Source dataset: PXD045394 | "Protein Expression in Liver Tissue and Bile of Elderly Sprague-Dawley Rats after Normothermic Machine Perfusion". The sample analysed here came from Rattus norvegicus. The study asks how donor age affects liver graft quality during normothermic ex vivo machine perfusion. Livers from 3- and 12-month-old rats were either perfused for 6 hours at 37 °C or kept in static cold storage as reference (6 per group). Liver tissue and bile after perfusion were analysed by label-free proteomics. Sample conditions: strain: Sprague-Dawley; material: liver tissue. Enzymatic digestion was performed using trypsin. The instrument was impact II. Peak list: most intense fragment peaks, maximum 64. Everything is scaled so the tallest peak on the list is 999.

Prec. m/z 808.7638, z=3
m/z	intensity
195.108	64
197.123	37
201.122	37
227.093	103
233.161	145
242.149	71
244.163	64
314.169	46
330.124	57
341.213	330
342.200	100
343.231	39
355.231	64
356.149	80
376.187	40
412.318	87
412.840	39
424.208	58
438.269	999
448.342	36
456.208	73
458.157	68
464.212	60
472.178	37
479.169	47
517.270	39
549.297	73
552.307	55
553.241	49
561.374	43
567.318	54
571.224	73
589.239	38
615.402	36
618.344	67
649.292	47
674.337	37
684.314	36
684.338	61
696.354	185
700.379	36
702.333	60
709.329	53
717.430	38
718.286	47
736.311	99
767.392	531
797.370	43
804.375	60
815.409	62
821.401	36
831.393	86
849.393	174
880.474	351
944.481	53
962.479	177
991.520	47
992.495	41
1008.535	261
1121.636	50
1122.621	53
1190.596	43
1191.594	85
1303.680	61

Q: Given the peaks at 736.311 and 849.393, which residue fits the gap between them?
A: The spacing of 113.082 matches leucine or isoleucine (L/I), whose residue mass is 113.084.

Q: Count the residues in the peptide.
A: 22 amino acid residues.

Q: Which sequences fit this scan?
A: FLDSEGSLLLDLLQLAEEPPPK, 99%

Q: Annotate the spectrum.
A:
| m/z | ion |
|---|---|
| 438.269 | y4 |
| 767.392 | y7 |
| 880.474 | y8 |
| 341.213 | y3 |
| 1008.535 | y9 |
| 696.354 | y6 |
| 962.479 | b9 |
| 849.393 | b8 |
| 233.161 | a2 |
| 342.200 | internal LLD |
| 736.311 | b7 |
| 831.393 | b8-H2O |
| 549.297 | y5-H2O |
| 242.149 | internal LQ |
| 355.231 | internal LLQ |
| 244.163 | y2 |
| 1303.680 | b12 |
| 552.307 | y10-H2O 2+ |
| 567.318 | y5 |
| 944.481 | b9-H2O |
| 1121.636 | y10 |
| 649.292 | b6 |
| 991.520 | y9-NH3 |
| 314.169 | internal LAE |
| 1190.596 | b11 |
| 376.187 | b3 |
| 201.122 | internal SL |
| 821.401 | a8 |